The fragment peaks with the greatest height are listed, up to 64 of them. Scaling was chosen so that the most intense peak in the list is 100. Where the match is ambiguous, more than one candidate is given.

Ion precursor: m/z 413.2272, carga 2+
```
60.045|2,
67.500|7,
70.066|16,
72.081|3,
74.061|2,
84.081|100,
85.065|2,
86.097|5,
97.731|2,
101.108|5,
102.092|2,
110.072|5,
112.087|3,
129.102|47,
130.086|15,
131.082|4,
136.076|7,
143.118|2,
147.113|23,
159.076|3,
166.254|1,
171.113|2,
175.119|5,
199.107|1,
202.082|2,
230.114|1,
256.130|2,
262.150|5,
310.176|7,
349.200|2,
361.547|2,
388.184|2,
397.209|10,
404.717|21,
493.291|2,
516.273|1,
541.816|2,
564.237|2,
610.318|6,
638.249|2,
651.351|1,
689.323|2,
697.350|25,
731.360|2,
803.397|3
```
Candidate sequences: {"KSNVSYK": "confident"}
Mods: none | Calculated monoisotopic mass: 824.4392 Da | Error: +0.8 ppm | Organism: Homo sapiens | Precursor neutral mass: 824.440 Da | Residues the ladder does not order: N3-V4
Identified fragments: 84.081 [imm K-NH3]; 129.102 [y1-H2O]; 697.350 [y6]; 147.113 [y1]; 404.717 [parent-NH3^2]; 130.086 [y1-NH3]; 397.209 [y3]; 136.076 [imm Y]; 310.176 [y2]; 610.318 [y5]; 101.108 [a1]; 72.081 [imm V]; 60.045 [imm S]; 388.184 [int(SNVS)]; 516.273 [b5]; 199.107 [b2-NH3]

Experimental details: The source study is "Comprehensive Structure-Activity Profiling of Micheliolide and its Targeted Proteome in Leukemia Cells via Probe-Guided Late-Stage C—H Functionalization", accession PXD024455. The origin of the sample is Homo sapiens. Digestion protease: trypsin. These are HCD spectra acquired on Q Exactive Plus.